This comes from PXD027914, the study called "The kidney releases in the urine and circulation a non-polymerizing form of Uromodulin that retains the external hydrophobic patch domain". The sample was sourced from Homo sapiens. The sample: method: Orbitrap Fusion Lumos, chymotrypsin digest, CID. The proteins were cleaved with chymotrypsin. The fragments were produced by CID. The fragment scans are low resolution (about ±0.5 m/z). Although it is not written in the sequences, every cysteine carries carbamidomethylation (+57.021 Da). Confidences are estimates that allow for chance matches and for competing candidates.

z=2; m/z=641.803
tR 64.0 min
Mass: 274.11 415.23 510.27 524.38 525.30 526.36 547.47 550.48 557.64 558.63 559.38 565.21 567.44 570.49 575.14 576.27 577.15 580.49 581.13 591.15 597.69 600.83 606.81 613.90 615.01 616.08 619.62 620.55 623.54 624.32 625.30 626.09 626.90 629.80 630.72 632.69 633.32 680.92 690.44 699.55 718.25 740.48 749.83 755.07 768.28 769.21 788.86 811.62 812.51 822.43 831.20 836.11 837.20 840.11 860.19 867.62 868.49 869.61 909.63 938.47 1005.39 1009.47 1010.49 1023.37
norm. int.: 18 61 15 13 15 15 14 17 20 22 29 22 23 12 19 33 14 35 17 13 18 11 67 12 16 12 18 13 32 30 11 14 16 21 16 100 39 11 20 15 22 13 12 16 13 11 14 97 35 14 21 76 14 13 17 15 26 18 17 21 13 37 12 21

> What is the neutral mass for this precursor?
In daltons, 1281.591, from (m/z − 1.00728) × 2.

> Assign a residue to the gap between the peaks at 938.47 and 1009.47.
The observed gap, 71.00, agrees with the residue mass of alanine (A), 71.04.

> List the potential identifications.
SWATEDTMTKL
Confidence in the match: 0.99
Other candidates: none

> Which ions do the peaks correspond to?
precursor-H2O++ = 632.69 | y9+ = 1009.47 | b10++ or y5-NH3+ = 576.27 | b9+ = 1023.37 | y8+ = 938.47 | b5+ = 575.14 | b2+ = 274.11 | b9-H2O+ = 1005.39 | y9+ isotope = 1010.49

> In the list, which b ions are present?
b2, b5 and b9.

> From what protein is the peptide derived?
Prostatic acid phosphatase (ACP3, P15309), residues 225 to 235.

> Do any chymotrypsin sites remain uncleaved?
The missed-cleavage count is 1, with no cut after W2.

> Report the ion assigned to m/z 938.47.
Assignment for m/z 938.47: y8+, i.e. the last 8 residues (TEDTMTKL), charge 1+.